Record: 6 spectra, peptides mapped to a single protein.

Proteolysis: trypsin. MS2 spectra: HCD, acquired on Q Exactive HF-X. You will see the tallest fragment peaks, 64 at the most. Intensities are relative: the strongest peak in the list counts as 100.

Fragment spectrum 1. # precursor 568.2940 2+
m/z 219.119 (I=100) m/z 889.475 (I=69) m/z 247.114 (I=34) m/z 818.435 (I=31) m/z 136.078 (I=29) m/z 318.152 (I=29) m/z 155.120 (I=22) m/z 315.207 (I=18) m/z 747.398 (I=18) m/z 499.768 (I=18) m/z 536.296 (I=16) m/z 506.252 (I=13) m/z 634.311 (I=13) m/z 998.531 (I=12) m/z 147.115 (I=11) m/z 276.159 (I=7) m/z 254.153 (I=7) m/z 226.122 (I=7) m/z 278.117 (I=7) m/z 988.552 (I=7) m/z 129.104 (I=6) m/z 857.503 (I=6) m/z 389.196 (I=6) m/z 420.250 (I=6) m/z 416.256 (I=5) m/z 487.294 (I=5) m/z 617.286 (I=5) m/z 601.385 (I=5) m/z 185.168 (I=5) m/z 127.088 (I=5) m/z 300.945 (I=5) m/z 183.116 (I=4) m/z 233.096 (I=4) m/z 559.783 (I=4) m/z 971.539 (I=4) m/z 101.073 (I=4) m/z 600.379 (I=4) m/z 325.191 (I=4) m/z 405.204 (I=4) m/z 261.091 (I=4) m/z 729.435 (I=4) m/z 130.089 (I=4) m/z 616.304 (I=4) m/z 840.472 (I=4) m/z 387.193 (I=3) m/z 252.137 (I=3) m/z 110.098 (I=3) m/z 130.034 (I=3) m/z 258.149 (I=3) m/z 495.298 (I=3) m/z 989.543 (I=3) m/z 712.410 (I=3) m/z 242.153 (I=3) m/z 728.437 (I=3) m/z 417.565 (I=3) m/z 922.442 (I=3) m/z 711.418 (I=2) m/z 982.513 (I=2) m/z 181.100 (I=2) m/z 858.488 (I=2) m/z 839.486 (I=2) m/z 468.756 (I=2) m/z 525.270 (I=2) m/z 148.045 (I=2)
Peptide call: M(ox)VAAIQTEEK (secure, 99%)
Ion assignments: 219.119 a2, 889.475 y8, 247.114 b2, 818.435 y7, 318.152 b3, 747.398 y6, 536.296 p-CH4SO++, 506.252 y4, 634.311 y5, 147.115 y1, 276.159 y2, 254.153 b3-CH4SO, 988.552 y9, 129.104 y1-H2O, 617.286 y5-NH3, 183.116 b2-CH4SO, 559.783 p-NH3++, 101.073 imm Q, 325.191 b4-CH4SO, 405.204 y3, 130.089 y1-NH3, 616.304 y5-H2O, 387.193 y3-H2O, 258.149 y2-H2O, 242.153 internal IQ

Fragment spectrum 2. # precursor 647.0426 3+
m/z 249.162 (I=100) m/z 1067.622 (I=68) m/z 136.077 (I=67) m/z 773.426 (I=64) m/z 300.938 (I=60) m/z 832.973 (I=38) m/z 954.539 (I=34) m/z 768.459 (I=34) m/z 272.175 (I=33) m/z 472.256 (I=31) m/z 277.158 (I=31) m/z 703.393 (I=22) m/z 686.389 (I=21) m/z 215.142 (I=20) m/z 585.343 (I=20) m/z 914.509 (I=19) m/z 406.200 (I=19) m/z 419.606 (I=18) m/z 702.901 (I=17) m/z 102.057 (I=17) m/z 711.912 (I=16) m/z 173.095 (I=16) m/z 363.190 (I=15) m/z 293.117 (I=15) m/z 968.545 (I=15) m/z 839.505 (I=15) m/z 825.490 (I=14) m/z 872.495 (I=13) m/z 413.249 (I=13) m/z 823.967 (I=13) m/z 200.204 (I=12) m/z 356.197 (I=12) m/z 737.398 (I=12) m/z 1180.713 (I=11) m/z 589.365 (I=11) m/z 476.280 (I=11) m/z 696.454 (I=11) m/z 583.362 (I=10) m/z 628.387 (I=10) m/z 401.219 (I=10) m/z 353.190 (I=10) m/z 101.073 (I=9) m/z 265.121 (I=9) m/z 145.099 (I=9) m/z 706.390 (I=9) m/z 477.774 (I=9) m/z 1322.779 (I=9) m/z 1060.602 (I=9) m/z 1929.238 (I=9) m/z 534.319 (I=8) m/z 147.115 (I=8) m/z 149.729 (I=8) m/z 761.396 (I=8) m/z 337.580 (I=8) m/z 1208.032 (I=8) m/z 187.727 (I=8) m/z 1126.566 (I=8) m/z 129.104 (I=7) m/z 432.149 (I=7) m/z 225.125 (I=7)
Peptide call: ARLEILEELVSTIAEPR (secure, 99%)
Ion assignments: 1067.622 b9, 773.426 y7, 954.539 b8, 272.175 y2, 472.256 y4, 686.389 y6, 585.343 y5, 102.057 imm E, 968.545 y9-NH3, 825.490 b7, 872.495 y8, 413.249 b7++, 696.454 b6, 583.362 b5, 401.219 y3, 477.774 b8++, 534.319 b9++
Probably co-isolated: IYEIQNIVEHILLSEK [z=3] - 147.115 y1, 277.158 b2, 363.190 y3, 406.200 b3, 476.280 y4, 589.365 y5, 761.396 b6, 839.505 y7, 1180.713 y10

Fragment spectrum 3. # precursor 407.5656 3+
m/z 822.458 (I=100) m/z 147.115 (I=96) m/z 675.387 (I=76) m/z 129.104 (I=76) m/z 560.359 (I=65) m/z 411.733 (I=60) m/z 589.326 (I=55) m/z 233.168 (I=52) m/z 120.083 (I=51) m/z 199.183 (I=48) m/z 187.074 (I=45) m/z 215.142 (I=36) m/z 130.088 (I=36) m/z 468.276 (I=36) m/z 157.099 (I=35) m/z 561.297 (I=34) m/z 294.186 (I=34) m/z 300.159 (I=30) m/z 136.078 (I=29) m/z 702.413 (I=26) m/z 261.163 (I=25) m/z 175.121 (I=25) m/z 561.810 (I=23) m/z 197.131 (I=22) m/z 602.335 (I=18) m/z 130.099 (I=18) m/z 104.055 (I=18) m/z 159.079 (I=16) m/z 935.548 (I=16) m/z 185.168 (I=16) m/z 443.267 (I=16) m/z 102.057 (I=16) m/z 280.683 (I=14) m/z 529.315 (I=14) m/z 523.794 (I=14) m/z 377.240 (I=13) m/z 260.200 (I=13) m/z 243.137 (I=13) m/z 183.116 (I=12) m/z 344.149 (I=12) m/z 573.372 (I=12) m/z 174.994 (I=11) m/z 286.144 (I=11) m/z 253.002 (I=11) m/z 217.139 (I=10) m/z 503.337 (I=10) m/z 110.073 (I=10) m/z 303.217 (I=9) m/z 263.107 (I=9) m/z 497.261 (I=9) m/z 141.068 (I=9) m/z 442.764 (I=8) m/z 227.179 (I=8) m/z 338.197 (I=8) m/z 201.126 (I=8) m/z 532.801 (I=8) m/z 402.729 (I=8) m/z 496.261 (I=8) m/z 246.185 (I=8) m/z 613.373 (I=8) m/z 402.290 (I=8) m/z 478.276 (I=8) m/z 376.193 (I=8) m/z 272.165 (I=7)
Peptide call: VGEIFDGTVKR (secure, 99%)
Ion assignments: 822.458 y7, 675.387 y6, 129.104 a2, 560.359 y5, 411.733 y7++, 233.168 internal IF-CO, 120.083 imm F, 187.074 internal GE, 215.142 internal EI-CO, 468.276 y8++, 157.099 b2, 300.159 internal GEI, 261.163 internal IF, 175.121 y1, 159.079 internal GT, 935.548 y8, 102.057 imm E, 280.683 y5++, 523.794 y9-H2O++, 243.137 internal EI, 183.116 internal TV-H2O, 286.144 b3, 503.337 y4, 303.217 y2, 263.107 internal FD, 141.068 internal GT-H2O, 338.197 y6++, 201.126 internal TV, 532.801 y9++, 402.729 y7-H2O++, 402.290 y3, 376.193 internal IFD

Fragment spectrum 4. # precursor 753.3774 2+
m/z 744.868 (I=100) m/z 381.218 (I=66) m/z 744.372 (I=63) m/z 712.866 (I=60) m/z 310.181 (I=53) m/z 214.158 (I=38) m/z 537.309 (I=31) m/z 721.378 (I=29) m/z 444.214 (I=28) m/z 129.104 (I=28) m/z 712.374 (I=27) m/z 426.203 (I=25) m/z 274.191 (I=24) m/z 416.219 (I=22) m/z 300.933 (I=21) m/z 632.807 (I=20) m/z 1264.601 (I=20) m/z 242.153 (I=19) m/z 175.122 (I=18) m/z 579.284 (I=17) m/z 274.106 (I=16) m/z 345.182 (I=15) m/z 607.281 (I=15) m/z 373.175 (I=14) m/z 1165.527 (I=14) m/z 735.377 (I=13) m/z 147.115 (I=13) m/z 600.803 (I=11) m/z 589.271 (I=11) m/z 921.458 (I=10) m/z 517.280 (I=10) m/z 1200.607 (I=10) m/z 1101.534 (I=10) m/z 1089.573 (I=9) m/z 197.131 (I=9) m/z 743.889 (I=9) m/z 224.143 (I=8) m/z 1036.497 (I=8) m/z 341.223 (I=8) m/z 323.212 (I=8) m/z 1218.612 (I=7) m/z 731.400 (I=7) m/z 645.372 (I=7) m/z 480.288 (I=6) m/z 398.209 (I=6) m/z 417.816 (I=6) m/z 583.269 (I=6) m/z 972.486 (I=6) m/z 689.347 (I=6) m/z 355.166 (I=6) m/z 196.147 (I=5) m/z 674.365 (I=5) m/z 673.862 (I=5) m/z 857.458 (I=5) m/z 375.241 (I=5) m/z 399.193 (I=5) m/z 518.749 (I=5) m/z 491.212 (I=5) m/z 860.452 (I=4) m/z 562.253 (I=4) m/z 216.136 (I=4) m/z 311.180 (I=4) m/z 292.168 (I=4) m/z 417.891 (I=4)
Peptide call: QIVEDM(ox)EKNEVR (secure, 99%)
Ion assignments: 744.868 p-NH3++, 744.372 p-H2O++, 214.158 a2, 721.378 p-CH4SO++, 274.191 y2, 632.807 y10++, 1264.601 y10, 242.153 b2, 175.122 y1, 1165.527 y9, 600.803 y10-CH4SO++, 921.458 y7, 517.280 y4, 1200.607 y10-CH4SO, 1101.534 y9-CH4SO, 224.143 b2-H2O, 341.223 b3, 323.212 b3-H2O, 645.372 y5, 583.269 y9++, 972.486 y8-CH4SO, 689.347 y11++, 857.458 y7-CH4SO, 518.749 y8++

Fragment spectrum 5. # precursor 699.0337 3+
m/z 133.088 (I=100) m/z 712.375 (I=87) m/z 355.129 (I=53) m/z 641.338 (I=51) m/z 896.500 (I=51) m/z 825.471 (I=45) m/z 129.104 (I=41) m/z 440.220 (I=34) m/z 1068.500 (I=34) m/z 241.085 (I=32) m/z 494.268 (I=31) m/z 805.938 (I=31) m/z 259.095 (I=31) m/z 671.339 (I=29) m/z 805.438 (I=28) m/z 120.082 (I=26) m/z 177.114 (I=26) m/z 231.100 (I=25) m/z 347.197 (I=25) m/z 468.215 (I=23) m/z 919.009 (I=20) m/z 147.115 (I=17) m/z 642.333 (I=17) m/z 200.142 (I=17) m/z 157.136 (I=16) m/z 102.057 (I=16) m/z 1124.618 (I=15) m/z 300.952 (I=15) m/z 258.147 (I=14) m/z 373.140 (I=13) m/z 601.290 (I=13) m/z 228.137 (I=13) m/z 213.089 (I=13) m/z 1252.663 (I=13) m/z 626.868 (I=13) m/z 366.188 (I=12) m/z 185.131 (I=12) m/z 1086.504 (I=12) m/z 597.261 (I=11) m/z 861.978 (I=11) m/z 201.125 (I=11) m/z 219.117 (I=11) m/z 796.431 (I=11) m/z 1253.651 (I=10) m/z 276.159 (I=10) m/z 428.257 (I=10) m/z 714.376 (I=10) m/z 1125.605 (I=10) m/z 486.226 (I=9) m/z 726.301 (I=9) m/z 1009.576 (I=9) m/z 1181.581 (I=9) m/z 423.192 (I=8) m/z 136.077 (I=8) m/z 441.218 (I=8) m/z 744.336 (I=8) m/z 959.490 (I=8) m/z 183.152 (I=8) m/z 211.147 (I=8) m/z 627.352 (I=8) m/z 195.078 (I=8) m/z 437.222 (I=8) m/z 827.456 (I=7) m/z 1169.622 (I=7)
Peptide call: EENIEEVKDIAIAFFAEK (secure, 99%)
Ion assignments: 712.375 y6, 355.129 b3-H2O, 641.338 y5, 896.500 y8, 129.104 y1-H2O, 1068.500 b9-H2O, 241.085 b2-H2O, 494.268 y4, 805.938 y14++ isotope, 259.095 b2, 805.438 y14++, 120.082 imm F, 231.100 a2, 347.197 y3, 468.215 b4-H2O, 919.009 y16++, 147.115 y1, 200.142 internal NI-CO, 157.136 internal IA-CO, 102.057 a1, 1124.618 y10, 258.147 y2-H2O, 373.140 b3, 228.137 internal NI, 366.188 internal AFF, 185.131 internal IA, 1086.504 b9, 597.261 b5-H2O, 861.978 y15++, 219.117 internal AF, 796.431 y14-H2O++, 276.159 y2, 428.257 internal KDIA, 486.226 b4, 726.301 b6-H2O, 1009.576 y9, 1181.581 b10-H2O, 437.222 internal AFFA

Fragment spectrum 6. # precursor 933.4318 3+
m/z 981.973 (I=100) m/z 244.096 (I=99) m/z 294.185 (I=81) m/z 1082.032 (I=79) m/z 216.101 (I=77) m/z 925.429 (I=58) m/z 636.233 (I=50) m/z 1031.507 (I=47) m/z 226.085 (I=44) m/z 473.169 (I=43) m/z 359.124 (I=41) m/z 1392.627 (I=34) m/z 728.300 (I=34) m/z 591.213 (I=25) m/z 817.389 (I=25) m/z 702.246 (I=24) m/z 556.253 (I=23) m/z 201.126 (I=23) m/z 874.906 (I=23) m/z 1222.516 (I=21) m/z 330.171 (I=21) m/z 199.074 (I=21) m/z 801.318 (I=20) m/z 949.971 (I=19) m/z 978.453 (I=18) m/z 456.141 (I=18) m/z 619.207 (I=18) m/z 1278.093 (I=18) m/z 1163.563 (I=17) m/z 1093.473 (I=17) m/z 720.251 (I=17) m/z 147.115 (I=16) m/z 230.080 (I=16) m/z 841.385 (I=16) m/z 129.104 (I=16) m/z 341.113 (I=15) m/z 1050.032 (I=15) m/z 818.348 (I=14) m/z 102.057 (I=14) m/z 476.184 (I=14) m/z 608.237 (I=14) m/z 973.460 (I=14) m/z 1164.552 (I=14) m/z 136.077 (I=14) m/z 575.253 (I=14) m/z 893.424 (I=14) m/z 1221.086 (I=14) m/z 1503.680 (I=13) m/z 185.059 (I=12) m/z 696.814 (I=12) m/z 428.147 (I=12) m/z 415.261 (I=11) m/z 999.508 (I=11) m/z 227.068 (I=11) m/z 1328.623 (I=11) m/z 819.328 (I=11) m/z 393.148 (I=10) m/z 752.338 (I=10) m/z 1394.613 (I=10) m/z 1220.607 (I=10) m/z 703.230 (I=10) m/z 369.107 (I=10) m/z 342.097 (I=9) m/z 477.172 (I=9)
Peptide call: NEDNYTVLTDIQGLEDHLGDM(ox)DFK (secure, 99%)
Ion assignments: 981.973 y17++, 244.096 b2, 294.185 y2, 1082.032 y19++, 216.101 a2, 925.429 y16++, 636.233 b5, 1031.507 y18++, 226.085 b2-H2O, 473.169 b4, 359.124 b3, 1392.627 y12, 728.300 y6, 817.389 y14++, 556.253 y4, 201.126 internal TV, 874.906 y15++, 1222.516 y10, 330.171 internal LTD, 949.971 y17-CH4SO++, 978.453 y8, 456.141 b4-NH3, 619.207 b5-NH3, 1278.093 y22++, 1163.563 y20++, 1093.473 y9, 720.251 b6-NH3, 147.115 y1, 230.080 internal DN, 841.385 y7, 129.104 y1-H2O, 341.113 b3-H2O, 1050.032 y19-CH4SO++, 818.348 b7-H2O, 102.057 imm E, 608.237 a5, 973.460 y17-NH3++, 136.077 imm Y, 893.424 y16-CH4SO++, 696.814 y12++, 415.261 internal TVLT, 999.508 y18-CH4SO++, 227.068 b2-NH3, 1328.623 y12-CH4SO, 819.328 b7-NH3, 393.148 internal DNY, 752.338 y13-NH3++, 342.097 b3-NH3

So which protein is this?
Polyribonucleotide nucleotidyltransferase (pnp, A0AAW9JXG9, Carnobacterium maltaromaticum).

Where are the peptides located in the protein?
MVAAIQTEEK (253-262), EENIEEVKDIAIAFFAEK (266-283), QIVEDMEKNEVR (299-310), NEDNYTVLTDIQGLEDHLGDMDFK (475-498), ARLEILEELVSTIAEPR (533-549), VGEIFDGTVKR (625-635).

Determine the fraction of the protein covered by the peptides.
They cover 13% of the protein, 92 of its 704 residues.